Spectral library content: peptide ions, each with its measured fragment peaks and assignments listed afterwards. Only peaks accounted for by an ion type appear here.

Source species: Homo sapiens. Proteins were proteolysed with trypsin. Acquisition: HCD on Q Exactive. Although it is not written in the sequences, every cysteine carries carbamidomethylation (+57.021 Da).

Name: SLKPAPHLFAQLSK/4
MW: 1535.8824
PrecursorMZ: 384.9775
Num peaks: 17
120.081 40 Imm-F
129.102 100 y1-H2O+
130.086 27 y1-NH3+
147.113 31 y1+
173.129 24 a2+
201.124 6 b2+
216.135 7 y2-H2O+
234.145 49 y2+
235.119 10 internal PH
347.228 21 y3+
366.214 78 b7++
422.751 33 b8++
458.261 34 y4-NH3+
496.291 17 b9++
531.808 8 b10++
594.358 9 b6+
731.418 7 b7+
Posterior probability: 0.99

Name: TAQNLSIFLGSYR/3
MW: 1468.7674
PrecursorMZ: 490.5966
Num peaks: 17
120.081 61 Imm-F
136.076 2 Imm-Y
145.097 4 a2+
173.092 3 b2+
175.119 14 y1+
201.123 10 internal LS
243.108 5 internal QN
321.154 4 y2-NH3+
415.192 4 b4+
425.213 10 y3+
465.208 4 y4-NH3+
482.235 100 y4+
595.319 31 y5+
597.303 12 b6-H2O+
615.309 5 b6+
710.379 5 b7-H2O+
742.388 28 y6+
Posterior probability: 0.99